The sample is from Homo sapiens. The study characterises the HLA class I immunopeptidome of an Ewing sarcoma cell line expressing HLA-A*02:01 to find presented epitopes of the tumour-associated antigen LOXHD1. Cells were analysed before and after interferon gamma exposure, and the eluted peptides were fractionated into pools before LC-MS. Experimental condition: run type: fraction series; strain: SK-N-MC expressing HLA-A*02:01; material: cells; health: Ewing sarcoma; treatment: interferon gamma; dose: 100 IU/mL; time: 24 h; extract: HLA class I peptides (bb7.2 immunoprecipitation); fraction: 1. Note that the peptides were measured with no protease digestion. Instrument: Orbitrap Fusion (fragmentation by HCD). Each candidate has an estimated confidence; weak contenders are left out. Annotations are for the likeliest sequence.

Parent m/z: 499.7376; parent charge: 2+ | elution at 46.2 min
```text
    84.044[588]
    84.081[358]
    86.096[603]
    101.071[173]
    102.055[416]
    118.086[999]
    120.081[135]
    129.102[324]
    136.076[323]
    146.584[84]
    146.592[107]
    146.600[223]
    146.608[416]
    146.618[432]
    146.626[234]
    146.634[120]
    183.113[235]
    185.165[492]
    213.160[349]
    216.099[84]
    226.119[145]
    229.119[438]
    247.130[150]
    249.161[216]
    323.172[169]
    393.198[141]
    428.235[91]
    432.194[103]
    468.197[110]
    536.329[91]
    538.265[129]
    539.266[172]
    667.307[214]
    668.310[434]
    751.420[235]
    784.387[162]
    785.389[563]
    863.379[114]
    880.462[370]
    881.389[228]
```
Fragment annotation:
* 118.086 = y1+
* 247.130 = y2+
* 881.389 = b8+
* 229.119 = y2-H2O+
* 863.379 = b8-H2O+
* 249.161 = a2+
* 84.044 = Imm-E-H2O
* 86.096 = Imm-L/I
* 102.055 = Imm-E
* 136.076 = Imm-Y
Call: YIEGTSTEV, probability 90%
Mass error: +0.2 ppm | Cleavages seen: 2 of 8 | Source protein: Calcineurin-binding protein cabin-1 (CABIN1, Q9Y6J0) | Protein positions: 1032-1040 | Protein's organism: Homo sapiens | Order not shown by the fragments: Y1-T7